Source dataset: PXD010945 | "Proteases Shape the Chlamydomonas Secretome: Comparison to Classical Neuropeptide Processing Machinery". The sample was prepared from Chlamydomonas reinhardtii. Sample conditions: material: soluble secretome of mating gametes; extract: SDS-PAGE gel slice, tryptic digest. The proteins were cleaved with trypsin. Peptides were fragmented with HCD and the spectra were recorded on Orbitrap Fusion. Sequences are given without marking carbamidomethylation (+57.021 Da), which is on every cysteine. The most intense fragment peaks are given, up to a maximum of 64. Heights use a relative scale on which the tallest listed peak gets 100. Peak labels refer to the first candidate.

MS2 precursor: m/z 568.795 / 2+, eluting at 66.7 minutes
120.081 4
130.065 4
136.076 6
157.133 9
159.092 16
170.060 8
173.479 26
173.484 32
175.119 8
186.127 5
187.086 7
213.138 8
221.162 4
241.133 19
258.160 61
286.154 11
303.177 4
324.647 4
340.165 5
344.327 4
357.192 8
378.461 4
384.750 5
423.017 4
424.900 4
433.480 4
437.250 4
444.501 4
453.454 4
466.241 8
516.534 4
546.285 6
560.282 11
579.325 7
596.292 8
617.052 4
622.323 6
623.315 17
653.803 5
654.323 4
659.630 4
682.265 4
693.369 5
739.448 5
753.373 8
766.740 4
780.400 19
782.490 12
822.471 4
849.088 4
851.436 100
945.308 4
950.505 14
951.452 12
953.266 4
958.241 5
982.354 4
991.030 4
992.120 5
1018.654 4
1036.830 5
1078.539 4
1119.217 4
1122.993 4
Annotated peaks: 136.08 = imm. Y, 159.09 = imm. W, 175.12 = y1, 258.16 = a2, 286.15 = b2, 303.18 = y3, 357.19 = b3, 466.24 = y4, 560.28 = precursor-NH3 2+, 579.33 = y5, 654.32 = b6-NH3, 693.37 = y6, 780.40 = y7, 851.44 = y8, 950.51 = y9
Possible identities:
#1 WVASNLYAGR: confident
PTMs: none
Chemical formula: C52H77N15O14
Calculated monoisotopic mass: 1135.5774 Da
Matched intensity: 46%
Protein match: Flagellar associated protein (CHLRE_11g467531v5, A0A2K3D764)
Measured neutral mass: 1135.575 Da
Residues whose order the peaks leave open: A8-G9